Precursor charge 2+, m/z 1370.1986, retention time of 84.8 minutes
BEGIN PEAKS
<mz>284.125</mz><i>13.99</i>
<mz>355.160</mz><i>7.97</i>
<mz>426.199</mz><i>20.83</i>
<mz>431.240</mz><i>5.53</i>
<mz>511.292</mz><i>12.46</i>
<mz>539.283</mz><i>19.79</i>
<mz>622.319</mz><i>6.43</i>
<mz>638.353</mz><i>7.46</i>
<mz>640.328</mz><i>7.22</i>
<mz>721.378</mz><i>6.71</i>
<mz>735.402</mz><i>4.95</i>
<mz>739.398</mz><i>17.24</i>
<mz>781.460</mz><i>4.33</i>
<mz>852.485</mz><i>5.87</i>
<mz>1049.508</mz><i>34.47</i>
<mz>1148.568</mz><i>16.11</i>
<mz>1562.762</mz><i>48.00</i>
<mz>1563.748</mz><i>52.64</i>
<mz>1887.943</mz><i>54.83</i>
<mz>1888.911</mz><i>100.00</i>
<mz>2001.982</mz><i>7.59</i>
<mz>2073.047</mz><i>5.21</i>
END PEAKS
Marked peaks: y3 +QQR = 431.240; y9 = 1049.508; y10 +V = 1148.568; y14 = 1562.762; y17 +PID = 1887.943; b8 = 739.398; b9 +L = 852.485; b8-H2O = 721.378; int PDA = 284.125; int PDAAA = 426.199; int PDAAAL = 539.283
Shortlist:
1. VLTPDAAALPIDPTTDVPAGYTEQQR [low, 60%]
2. something unlisted [low, 40%]
Measured neutral mass: 2738.383 Da

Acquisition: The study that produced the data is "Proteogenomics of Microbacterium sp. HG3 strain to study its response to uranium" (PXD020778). Species: Microbacterium sp. Conditions of this sample: strain: HG3. Protease: trypsin. Data were collected on Q Exactive HF.